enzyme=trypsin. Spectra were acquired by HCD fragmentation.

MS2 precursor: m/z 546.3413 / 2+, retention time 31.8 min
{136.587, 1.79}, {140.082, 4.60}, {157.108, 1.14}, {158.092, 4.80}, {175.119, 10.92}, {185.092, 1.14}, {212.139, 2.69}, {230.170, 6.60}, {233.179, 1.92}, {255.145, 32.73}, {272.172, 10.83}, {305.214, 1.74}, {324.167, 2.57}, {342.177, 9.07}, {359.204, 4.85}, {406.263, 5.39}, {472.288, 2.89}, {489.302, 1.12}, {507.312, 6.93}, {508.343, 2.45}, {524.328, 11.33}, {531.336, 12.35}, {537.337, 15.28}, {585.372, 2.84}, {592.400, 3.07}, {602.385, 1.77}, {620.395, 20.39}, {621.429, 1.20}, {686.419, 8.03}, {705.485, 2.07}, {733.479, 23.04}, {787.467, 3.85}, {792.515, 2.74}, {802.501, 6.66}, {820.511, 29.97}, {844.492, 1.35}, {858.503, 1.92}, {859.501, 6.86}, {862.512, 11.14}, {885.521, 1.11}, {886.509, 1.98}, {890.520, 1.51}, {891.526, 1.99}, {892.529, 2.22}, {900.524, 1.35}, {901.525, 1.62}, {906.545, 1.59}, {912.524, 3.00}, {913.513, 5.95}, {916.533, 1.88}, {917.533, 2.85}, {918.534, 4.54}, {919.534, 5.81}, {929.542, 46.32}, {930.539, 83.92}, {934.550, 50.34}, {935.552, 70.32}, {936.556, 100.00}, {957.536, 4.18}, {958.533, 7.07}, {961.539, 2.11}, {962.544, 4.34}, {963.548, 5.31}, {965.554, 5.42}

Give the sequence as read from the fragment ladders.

The 2+ precursor ion, m/z 546.3413, has neutral mass 1090.668 Da.

y series, read from the C-terminus, starting from water plus a proton (19.018):
y1 175.119: +156.101 = R
y2 272.172: +97.053 = P
y3 359.204: +87.032 = S
y4 472.288: +113.084 = L/I
y5 585.372: +113.084 = L/I
y6 686.419: +101.047 = T
Final y -> MH+: 405.26 = T with the terminal +304.21

b series, N-terminal end first, starting from the mass of a proton (1.007):
b1 406.263: +405.256 = T with the terminal +304.21
b2 507.312: +101.049 = T
b3 620.395: +113.083 = L/I
b4 733.479: +113.084 = L/I
b5 820.511: +87.032 = S
What is left from the last b ion to MH+ less water: 253.15 = a gap consistent with P + R

The peptide that matches is [+304.2071]-TTLLSPR, with a calculated mass of 1090.667 Da. The steps do not tell L from I, so the letters chosen there are not shown by the ladders.

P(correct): 99%
What each peak is: y1 (175.119) | y2 (272.172) | y3 (359.204) | y4 (472.288) | y5 (585.372) | y6 (686.419) | b1 (406.263) | b2 (507.312) | b3 (620.395) | b4 (733.479) | b5 (820.511) | y1-H2O (157.108) | y1-NH3 (158.092) | y2-NH3 (255.145) | y3-NH3 (342.177) | b2-H2O (489.302) | b3-H2O (602.385) | b5-H2O (802.501) | a3 (592.400) | a4 (705.485) | a5 (792.515) | precursor-H2O^2 (537.337) | whole tag (305.214)